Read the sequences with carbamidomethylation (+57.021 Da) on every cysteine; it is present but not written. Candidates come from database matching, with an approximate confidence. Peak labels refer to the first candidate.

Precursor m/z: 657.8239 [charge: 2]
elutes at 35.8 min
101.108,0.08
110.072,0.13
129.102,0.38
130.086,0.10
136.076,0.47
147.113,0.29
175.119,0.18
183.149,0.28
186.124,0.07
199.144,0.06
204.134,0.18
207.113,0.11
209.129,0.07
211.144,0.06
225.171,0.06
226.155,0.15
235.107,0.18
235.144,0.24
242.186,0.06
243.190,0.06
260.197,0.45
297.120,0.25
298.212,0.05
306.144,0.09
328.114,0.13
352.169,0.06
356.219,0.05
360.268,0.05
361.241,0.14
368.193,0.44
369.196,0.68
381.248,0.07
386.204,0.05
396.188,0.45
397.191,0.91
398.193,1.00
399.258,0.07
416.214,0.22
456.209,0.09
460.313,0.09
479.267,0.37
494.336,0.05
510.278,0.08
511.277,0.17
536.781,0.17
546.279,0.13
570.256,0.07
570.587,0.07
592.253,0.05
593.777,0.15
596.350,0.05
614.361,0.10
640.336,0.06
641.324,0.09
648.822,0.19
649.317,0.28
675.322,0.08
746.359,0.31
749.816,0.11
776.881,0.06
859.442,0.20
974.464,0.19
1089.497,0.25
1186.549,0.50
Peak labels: 175.12 y1; 546.28 y4; 675.32 y5; 746.36 y6; 859.44 y7; 974.46 y8; 1089.50 y9; 1186.55 y10; 593.78 y10++; 226.16 b2; 456.21 b4; 640.34 b6; 209.13 b2-NH3; 101.11 a1; 648.82 prec-H2O++; 649.32 prec-NH3++; 328.11 int. PDD
ID: KPDDIAEGQWR (confident)
PTMs: none
Calculated monoisotopic mass: 1313.6364 Da
Bonds covered: 8 of 10
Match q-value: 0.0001
From protein: Lipopolysaccharide export system ATP-binding protein LptB (lptB, A0A3G8M760)
Protein positions: 30-40
Observed mass: 1313.633 Da
Residues the ladder does not order: G8-W10

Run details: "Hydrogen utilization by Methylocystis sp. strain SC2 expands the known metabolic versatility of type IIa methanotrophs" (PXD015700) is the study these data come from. Organism of origin: Methylocystis hydrogenophila. Cell pellets lysed by sonication in 2% sodium deoxycholate with TCEP at 95 °C, alkylated with iodoacetamide, digested with LysC and trypsin, SDC removed with TFA, C18 desalted; label-free LC-MS/MS on Q Exactive. The sample: strain: SC2; material: cells. For digestion, trypsin was used. MS used: Q Exactive.